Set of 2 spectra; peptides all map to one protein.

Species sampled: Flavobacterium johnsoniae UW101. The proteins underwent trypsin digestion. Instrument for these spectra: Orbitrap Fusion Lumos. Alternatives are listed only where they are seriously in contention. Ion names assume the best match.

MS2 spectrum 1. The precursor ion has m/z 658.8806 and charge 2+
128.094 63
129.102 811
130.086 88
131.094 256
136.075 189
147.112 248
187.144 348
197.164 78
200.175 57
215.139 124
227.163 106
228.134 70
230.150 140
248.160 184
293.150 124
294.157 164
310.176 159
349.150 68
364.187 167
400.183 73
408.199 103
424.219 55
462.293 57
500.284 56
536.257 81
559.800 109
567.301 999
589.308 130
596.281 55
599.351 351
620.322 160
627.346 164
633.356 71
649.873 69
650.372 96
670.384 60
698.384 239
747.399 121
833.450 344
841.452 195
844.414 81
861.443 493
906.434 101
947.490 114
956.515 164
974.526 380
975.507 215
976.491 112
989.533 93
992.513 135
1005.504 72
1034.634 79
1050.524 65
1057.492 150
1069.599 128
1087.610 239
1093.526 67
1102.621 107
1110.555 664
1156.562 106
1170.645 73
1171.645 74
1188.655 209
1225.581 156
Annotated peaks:
147.112	y1
248.160	y2
462.293	y4
633.356	y6
747.399	y7
861.443	y8
974.526	y9
1087.610	y10
1188.655	y11
230.150	b2
956.515	b9
1069.599	b10
1170.645	b11
129.102	y1-H2O
130.086	y1-NH3
844.414	y8-NH3
649.873	parent-H2O 2+
650.372	parent-NH3 2+
1171.645	b11 isotope
Leading candidate: KTILNNGNTITK
Probability: 99%
Other possibilities: none

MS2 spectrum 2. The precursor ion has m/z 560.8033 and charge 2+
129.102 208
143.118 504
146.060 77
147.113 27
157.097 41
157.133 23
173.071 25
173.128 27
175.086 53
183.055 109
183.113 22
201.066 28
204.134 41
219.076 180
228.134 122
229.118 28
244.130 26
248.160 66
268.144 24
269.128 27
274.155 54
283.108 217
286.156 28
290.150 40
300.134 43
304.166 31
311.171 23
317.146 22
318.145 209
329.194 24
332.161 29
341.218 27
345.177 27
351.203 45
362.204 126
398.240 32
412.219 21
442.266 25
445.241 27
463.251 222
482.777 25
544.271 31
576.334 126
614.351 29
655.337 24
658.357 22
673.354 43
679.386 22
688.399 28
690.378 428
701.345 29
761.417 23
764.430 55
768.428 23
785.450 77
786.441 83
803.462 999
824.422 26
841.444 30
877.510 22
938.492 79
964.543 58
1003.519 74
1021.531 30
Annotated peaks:
147.113	y1
248.160	y2
362.204	y3
463.251	y4
576.334	y5
690.378	y6
803.462	y7
1021.531	y8
318.145	b2
658.357	b5
129.102	y1-H2O
345.177	y3-NH3
445.241	y4-H2O
673.354	y6-NH3
785.450	y7-H2O
786.441	y7-NH3
1003.519	y8-H2O
300.134	b2-H2O
290.150	a2
228.134	int(IN)
304.166	int(W(diox)I-CO)
317.146	int(TNT)
332.161	int(W(diox)I)
341.218	int(INL)
442.266	int(INLT)
Leading candidate: VW(diox)INLTNTK
Probability: 90%
Other possibilities: none

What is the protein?
T9SS type A sorting domain-containing protein (Fjoh_3108, A5FF99).

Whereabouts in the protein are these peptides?
VWINLTNTK (58-66), KTILNNGNTITK (263-274).

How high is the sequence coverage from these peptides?
A total of 21 of 278 residues (8%).